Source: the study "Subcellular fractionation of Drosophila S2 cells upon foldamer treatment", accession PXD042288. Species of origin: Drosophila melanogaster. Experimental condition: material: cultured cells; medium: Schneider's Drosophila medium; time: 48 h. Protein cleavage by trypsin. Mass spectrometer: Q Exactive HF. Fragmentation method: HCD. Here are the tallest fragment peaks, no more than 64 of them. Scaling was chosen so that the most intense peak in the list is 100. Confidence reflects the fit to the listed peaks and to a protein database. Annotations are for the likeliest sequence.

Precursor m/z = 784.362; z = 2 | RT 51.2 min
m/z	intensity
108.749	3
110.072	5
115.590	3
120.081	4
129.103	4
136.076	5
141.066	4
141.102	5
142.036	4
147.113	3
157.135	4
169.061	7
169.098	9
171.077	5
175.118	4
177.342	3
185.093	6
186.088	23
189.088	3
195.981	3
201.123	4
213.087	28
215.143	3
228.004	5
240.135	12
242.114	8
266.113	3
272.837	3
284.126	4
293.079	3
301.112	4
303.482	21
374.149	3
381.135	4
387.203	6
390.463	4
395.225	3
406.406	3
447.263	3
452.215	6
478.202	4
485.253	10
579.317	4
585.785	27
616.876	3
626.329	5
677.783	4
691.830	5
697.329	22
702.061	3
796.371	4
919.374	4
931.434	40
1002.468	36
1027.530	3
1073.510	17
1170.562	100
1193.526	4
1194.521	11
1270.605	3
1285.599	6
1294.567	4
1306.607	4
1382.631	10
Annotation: 120.081 [imm F], 136.076 [imm Y], 141.102 [int. PA-CO], 169.061 [b2-NH3], 169.098 [int. PA], 175.118 [y1], 185.093 [int. SP], 186.088 [b2], 213.087 [int. PD], 240.135 [int. PAA], 266.113 [b3-NH3], 284.126 [int. DPA], 387.203 [int. PAAF], 452.215 [int. PDPAA], 478.202 [b5-NH3], 485.253 [y3], 585.785 [y10 2+], 691.830 [y12 2+], 697.329 [y5], 931.434 [y7], 1002.468 [y8], 1073.510 [y9], 1170.562 [y10], 1285.599 [y11], 1382.631 [y12]
Peptide call: ANPDPAAFSPDFYR (0.99)
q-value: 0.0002
Measured neutral mass: 1566.709 Da